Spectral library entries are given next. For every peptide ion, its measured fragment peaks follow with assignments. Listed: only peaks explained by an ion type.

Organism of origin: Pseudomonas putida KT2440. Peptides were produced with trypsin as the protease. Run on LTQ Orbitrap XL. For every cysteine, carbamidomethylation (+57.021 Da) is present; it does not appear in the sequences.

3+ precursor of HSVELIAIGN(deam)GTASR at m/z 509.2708
[110.072,154] immonium H
[175.119,91] y1
[453.209,101] b4
[491.258,329] y5
[566.293,465] b5
[606.281,232] y6
[663.303,999] y7
[679.373,252] b6
[750.411,345] b7
[776.396,91] y8
P(correct): 98%